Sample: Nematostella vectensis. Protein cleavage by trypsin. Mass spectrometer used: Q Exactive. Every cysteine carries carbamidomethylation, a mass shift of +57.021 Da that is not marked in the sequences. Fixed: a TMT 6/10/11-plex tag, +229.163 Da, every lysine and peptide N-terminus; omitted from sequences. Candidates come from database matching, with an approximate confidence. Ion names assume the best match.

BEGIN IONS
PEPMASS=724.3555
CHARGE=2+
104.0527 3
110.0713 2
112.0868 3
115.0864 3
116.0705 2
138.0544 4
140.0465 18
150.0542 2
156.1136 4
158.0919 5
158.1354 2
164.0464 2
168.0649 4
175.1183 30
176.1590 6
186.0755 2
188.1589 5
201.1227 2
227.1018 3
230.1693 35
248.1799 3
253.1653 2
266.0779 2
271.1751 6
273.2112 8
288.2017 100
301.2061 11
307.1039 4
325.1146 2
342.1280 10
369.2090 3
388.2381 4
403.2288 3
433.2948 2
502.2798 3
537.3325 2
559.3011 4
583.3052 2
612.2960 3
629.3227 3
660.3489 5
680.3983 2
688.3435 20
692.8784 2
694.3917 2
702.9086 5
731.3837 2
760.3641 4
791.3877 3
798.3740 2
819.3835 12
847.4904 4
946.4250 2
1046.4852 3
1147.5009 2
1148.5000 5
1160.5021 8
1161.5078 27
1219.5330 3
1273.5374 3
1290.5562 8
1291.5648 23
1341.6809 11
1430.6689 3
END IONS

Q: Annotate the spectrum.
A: y1 (175.12); y2 (288.20); y3 (403.23); y5 (629.32); y6 (760.36); y8 (946.43); y10 (1147.50); b1 (301.21); b2 (388.24); b3 (502.28); b4 (559.30); b5 (688.34); b6 (819.38); b9 (1160.50); y1-NH3 (158.09); y2-NH3 (271.18); y5-NH3 (612.30); a1 (273.21); a5 (660.35); a6 (791.39); internal-PE (227.10); internal-PED (342.13); immonium M (104.05); immonium R-NH3 (112.09); cleaved tag (230.17)

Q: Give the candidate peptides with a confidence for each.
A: ASNGEMPEDLR 0.99